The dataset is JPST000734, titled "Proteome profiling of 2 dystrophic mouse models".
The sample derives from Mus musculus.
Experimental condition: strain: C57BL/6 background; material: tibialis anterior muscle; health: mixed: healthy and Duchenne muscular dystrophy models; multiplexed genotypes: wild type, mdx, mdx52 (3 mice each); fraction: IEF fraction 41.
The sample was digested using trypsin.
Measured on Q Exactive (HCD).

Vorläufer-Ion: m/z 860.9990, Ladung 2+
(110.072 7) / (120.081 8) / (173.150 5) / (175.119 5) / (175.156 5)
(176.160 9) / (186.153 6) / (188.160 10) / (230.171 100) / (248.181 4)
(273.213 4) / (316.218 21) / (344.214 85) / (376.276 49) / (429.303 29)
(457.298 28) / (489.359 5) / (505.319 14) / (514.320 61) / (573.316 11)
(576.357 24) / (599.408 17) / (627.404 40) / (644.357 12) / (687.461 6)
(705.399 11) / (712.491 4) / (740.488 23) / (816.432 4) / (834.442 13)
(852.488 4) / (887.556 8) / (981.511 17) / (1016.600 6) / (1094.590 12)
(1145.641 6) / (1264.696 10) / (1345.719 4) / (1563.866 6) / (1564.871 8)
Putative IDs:
1. (+229.16)-NIGILFEEAEK(+229.16) (99%)
Mods: a TMT 6/10/11-plex tag on the N-terminus and a TMT 6/10/11-plex tag on K11
Chemical formula: C73[13C]8H131N15[15N]2O23
Precursor error: +1.3 ppm
Cleavages seen: 10 of 10
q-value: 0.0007
Protein match: Laminin subunit beta-1 (Lamb1, P02469)
Position in protein: 1245-1255
Protein's organism: Mus musculus
Residues whose order the peaks leave open: none
Labelled peaks: cleaved tag 230.17, b1 344.21, b3 514.32, y1 376.28, b4 627.40, a2 429.30, b2 457.30, y3 576.36, b5 740.49, a1 316.22, y6 981.51, a4 599.41, y2 505.32, y5 834.44, y7 1094.59, y4 705.40, y9 1264.70, b6 887.56, F immonium 120.08, b8 1145.64, b7 1016.60, b10 1345.72, precursor-17(2+) 852.49, a5 712.49, y5-18 816.43